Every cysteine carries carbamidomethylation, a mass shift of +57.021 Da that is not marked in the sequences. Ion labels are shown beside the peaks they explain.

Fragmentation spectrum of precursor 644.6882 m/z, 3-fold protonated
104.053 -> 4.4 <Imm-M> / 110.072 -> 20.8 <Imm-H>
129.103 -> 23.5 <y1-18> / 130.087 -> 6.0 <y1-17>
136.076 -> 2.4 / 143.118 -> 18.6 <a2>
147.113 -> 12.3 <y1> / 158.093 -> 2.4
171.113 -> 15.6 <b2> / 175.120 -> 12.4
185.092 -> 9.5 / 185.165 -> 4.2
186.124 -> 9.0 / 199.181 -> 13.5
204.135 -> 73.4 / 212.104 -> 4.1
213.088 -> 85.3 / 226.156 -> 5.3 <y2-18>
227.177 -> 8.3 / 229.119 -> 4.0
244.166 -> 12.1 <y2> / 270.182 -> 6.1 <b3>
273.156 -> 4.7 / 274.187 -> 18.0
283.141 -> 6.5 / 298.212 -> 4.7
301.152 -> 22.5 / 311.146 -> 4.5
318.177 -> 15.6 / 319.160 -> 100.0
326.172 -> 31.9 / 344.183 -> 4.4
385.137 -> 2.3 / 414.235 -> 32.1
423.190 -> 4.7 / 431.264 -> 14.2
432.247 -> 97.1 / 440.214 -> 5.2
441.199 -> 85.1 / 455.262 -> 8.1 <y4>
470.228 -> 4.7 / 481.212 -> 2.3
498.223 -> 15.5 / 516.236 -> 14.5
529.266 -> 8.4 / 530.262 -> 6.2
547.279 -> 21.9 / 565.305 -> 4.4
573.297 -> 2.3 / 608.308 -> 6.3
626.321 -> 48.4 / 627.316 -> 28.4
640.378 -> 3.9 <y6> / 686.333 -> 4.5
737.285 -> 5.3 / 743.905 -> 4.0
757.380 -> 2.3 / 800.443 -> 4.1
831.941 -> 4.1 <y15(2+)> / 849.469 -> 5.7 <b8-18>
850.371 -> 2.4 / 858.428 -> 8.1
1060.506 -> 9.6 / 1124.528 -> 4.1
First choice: AVVLM(ox)SHLGRPDGKPNPK
P(correct): 90%
Close rivals: n/a
Modifications: oxidation on M5 | Formula: C84H142N26O24S | Calculated mass: 1931.0411 Da | Precursor error: +0.9 ppm | Share of listed intensity explained: 14% | Backbone bonds with an ion: 6 of 17 | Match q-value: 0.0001 | Protein: Phosphoglycerate kinase (pgk-1, P38667) | Precursor neutral mass: 1931.043 Da | Stretches of unproven order: A1-V2, L4-D12, G13-K14, P15-N16

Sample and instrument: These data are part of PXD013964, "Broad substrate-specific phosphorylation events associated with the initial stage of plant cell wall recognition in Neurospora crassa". Sample from Neurospora crassa. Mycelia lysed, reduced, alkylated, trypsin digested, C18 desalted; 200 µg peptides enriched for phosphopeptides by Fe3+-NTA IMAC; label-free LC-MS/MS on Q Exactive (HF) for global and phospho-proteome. Sample details: strain: FGSC 2489; genotype: wild type; medium: Vogel's salts, pre-grown on 2% sucrose; treatment: D-xylose; dose: 2 mM; time: 2 minute. The peptides result from digestion with trypsin.